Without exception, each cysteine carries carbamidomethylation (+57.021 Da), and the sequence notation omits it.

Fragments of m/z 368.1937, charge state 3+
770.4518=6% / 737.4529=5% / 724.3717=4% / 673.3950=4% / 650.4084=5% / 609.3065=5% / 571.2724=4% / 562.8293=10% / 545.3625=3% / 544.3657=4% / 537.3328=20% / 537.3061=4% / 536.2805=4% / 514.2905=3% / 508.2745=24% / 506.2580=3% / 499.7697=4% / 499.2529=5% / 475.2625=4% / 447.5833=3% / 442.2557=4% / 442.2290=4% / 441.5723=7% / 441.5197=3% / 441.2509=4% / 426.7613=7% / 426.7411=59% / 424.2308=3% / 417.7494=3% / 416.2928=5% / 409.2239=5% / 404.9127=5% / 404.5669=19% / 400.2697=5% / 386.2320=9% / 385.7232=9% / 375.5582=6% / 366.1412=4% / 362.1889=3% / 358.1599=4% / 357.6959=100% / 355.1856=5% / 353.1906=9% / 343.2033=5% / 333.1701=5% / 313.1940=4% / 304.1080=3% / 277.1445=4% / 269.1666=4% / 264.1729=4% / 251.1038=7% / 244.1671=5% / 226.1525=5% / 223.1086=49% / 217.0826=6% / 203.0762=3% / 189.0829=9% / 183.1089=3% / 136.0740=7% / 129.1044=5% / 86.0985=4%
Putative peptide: SYDSLHRPK
Estimated confidence: firm
Chemical formula: C48H75N15O15; Monoisotopic mass: 1101.5567 Da; Precursor mass error: +2.3 ppm; Matched intensity: 38%; Backbone bonds with an ion: 7 of 8; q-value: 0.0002; Protein: Protein enabled homolog (ENAH, Q8N8S7); Position in protein: 528-536; Protein's organism: Homo sapiens; Observed mass: 1101.559 Da; Order not fixed by the main ion series: P8-K9
Peak identities:
ion	m/z
y2+	244.1671
y3+	400.2697
y4+	537.3328
y4++	269.1666
y5+	650.4084
y6+	737.4529
y7++	426.7411
y8++	508.2745
b2+	251.1038
y1-H2O+	129.1044
a2+	223.1086
prec-H2O+++	362.1889
imm(L/I)	86.0985
imm(Y)	136.0740

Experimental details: Taxon: Homo sapiens. The sample: material: induced pluripotent stem cells; strain: 32R1-P32. Protein cleavage by trypsin. Instrument of acquisition: TripleTOF 5600.